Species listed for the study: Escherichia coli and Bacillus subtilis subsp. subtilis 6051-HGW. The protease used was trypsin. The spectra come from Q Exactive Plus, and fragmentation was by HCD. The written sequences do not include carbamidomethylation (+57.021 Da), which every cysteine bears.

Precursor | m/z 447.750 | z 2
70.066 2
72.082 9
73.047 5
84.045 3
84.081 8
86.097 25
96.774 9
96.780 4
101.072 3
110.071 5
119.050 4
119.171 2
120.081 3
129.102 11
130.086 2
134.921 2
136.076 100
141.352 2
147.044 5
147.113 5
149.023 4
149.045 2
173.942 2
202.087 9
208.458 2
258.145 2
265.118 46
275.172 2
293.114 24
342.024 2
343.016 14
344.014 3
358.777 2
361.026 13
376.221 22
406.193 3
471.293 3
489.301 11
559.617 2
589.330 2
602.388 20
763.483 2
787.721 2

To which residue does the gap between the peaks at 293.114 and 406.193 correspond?
Observed 113.079, residue mass 113.084, matched to leucine or isoleucine (L/I).

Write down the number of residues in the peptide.
The peptide has 7 residues.

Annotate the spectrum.
y1 at 147.113, y2 at 275.172, y3 at 376.221, y4 at 489.301, y5 at 602.388, b2 at 293.114, b3 at 406.193, y1-H2O at 129.102, y1-NH3 at 130.086, y2-NH3 at 258.145, y4-H2O at 471.293, a2 at 265.118, imm. E-H2O at 84.045, imm. K-NH3 at 84.081, imm. L/I at 86.097, imm. Q at 101.072, imm. Y at 136.076

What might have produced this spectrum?
YELLTQK (0.99)

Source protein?
Foldase protein PrsA (prsA, P24327, Bacillus subtilis), residues 107 to 113.

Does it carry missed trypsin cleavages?
Missed sites: 0.

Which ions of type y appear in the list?
y1, y2, y3, y4 and y5.

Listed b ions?
b2 and b3.